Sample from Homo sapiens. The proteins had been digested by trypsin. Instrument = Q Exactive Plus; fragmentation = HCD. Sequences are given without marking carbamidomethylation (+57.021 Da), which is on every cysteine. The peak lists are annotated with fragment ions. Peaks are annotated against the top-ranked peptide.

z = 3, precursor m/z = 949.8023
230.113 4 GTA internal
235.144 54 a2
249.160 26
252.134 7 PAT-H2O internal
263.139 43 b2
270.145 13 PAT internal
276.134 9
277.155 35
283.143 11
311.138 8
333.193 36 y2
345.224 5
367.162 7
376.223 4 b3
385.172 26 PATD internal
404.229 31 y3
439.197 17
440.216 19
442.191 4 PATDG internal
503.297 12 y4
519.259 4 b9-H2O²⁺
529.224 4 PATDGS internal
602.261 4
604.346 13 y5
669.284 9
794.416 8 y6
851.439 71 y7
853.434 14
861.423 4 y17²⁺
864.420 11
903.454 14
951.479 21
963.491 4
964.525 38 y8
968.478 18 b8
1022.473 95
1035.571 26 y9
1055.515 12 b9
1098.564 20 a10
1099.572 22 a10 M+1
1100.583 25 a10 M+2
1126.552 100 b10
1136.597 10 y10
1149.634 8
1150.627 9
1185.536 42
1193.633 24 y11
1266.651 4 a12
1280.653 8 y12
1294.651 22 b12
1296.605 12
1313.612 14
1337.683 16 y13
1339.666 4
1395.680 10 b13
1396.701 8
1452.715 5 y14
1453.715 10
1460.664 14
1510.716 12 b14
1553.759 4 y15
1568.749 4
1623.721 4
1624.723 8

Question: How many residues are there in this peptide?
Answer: It has 27 residues.

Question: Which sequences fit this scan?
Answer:
1. YVLTGRYDSAPATDGSGTALGW[Trp->Kynurenin]TVAWK: 0.90

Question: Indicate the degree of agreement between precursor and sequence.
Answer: That is an error of -0.9 ppm, since the calculated m/z is 949.8031.

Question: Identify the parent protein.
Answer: Streptavidin (P22629, Streptomyces avidinii), residues 78 to 104.